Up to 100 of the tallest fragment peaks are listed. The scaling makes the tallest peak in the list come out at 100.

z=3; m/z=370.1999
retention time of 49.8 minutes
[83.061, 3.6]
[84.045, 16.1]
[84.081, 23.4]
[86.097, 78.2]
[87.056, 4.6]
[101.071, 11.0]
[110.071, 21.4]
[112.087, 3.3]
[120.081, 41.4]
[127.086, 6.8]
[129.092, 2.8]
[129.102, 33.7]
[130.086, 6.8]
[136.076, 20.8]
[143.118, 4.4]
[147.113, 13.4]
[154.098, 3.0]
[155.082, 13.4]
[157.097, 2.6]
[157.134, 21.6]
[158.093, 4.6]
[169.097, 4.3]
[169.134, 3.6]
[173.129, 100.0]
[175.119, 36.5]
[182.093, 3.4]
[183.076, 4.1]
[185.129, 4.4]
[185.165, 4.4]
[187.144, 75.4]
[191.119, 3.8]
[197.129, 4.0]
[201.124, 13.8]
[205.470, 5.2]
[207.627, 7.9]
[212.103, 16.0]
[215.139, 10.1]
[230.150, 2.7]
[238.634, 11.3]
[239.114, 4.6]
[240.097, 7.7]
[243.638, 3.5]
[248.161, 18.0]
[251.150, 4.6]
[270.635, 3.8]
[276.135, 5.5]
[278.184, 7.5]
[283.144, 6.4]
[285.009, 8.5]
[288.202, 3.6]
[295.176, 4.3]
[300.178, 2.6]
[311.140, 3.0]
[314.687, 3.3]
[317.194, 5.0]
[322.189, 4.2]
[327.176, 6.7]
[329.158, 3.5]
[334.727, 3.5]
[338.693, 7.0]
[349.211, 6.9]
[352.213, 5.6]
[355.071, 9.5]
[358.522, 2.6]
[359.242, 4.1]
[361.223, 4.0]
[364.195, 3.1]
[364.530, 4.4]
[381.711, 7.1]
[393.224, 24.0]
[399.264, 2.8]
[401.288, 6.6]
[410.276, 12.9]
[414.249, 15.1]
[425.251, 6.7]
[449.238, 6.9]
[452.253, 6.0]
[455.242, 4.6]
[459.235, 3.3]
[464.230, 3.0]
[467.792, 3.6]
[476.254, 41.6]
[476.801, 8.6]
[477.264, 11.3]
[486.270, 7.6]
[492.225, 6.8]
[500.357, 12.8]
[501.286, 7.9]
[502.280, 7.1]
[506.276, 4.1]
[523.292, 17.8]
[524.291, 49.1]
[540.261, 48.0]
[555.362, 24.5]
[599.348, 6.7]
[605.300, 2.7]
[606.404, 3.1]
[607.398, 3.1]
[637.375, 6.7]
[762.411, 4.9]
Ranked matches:
1) QAFYLHTTK, 99%
Mods: none | Formula: C52H77N13O14 | Error: +5.9 ppm | Explained intensity: 30% | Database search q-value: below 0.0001 | From protein: Metastasis-associated protein MTA1 (MTA1, Q13330) | Residues: 469-477
Peak labels: 84.05 -> Imm-Q-NH3, 84.08 -> Imm-K-NH3, 86.10 -> Imm-L/I, 101.07 -> a1, 110.07 -> Imm-H, 120.08 -> Imm-F, 129.10 -> y1-H2O, 130.09 -> y1-NH3, 136.08 -> Imm-Y, 147.11 -> y1, 182.09 -> b2-H2O, 183.08 -> b2-NH3, 230.15 -> y2-H2O, 243.64 -> y4^2, 248.16 -> y2, 300.18 -> y5^2, 329.16 -> b3-H2O, 349.21 -> y3, 364.20 -> p-H2O^3, 381.71 -> y6^2, 455.24 -> y7^2, 486.27 -> y4, 492.23 -> b4-H2O, 599.35 -> y5, 605.30 -> b5-H2O, 762.41 -> y6

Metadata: The biological source of the sample is Homo sapiens. The digest was prepared with trypsin. Note that the data were acquired on Q Exactive HF with HCD fragmentation.